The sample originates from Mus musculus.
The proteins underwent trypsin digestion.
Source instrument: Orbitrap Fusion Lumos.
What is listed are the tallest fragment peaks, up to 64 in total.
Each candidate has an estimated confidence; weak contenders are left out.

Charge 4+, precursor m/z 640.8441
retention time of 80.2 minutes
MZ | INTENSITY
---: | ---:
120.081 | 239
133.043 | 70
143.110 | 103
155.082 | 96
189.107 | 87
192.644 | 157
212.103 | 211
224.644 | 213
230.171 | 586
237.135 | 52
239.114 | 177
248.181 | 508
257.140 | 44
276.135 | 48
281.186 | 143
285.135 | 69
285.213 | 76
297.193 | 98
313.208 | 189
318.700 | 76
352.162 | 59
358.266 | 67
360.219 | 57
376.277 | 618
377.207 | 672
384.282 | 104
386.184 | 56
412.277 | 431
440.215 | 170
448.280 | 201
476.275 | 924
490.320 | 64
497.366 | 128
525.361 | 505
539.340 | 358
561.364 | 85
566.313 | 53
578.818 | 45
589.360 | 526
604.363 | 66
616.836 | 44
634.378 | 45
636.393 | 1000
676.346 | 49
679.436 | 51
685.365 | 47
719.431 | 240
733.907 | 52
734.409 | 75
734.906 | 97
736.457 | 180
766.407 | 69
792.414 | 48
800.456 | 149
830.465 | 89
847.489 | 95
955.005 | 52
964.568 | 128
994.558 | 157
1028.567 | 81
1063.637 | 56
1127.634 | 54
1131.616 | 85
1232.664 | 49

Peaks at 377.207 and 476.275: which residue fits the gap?
The gap comes to 99.068. The residue that fits is valine (V), residue mass 99.068.

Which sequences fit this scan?
(+229.16)-M(+15.99)VIPGGIDVHTHFQM(+15.99)PYK(+229.16) [firm]

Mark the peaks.
ion	m/z
immonium F	120.081
internal PG	155.082
internal PGG	212.103
intact tag	230.171
internal VH	237.135
internal HT	239.114
internal HF-CO	257.140
internal FQ	276.135
internal HF	285.135
y3 2+	318.700
internal DVH	352.162
y1-H2O	358.266
y1	376.277
b1	377.207
internal THF	386.184
b2-CH4SO	412.277
internal PGGID	440.215
a2	448.280
b2	476.275
b3-CH4SO	525.361
y2	539.340
a3	561.364
b3	589.360
y3	636.393
b5-CH4SO	679.436
y4-CH4SO	719.431
b6-CH4SO	736.457
y4-NH3	766.407
b6	800.456
y5-CH4SO	847.489
b8-CH4SO	964.568
y6-CH4SO	994.558
b8	1028.567
b9-CH4SO	1063.637
b9	1127.634
y7-CH4SO	1131.616
y8-CH4SO	1232.664

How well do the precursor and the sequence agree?
The mass error is +3.5 ppm, as the calculated m/z is 640.8419.

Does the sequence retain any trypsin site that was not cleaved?
The peptide contains none.

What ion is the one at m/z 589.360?
It is b3 at m/z 589.360: the first 3 residues (MVI), charge 1+.